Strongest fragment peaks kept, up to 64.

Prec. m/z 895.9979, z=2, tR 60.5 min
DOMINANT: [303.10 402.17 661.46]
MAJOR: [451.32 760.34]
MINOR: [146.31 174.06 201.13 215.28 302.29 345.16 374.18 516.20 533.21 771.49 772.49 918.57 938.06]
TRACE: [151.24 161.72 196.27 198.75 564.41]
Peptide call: (ac)-MEVMNLIEQPIK(tmtpro)
Posterior probability: 99%
Alternatives: none
Modified residues: acetylation on the N-terminus and a TMTpro tag on K12; Chemical formula: C73[13C]7H136N16[15N]2O23S2; Precursor error: +9.5 ppm; Cleavages seen: 9 of 11; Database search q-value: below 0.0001; Source protein: Junction plakoglobin (Jup, Q02257); Residues: 1-12; Species: Mus musculus; Order taken from the database: N5-L6, E8-Q9
Fragment annotation:
y1	451.32
y2	564.41
y3	661.46
y5	918.57
b1	174.06
b2	303.10
b3	402.17
b4	533.21
b6	760.34
y4-NH3	772.49
a3	374.18
int. VMN	345.16

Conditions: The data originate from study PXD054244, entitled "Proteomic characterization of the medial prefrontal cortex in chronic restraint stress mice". Derived from Mus musculus. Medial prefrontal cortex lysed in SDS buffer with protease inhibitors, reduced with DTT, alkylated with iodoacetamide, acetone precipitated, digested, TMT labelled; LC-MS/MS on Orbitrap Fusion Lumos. Sample conditions: material: medial prefrontal cortex. Peptides were generated by digestion with trypsin. The measurements were made on Orbitrap Fusion Lumos.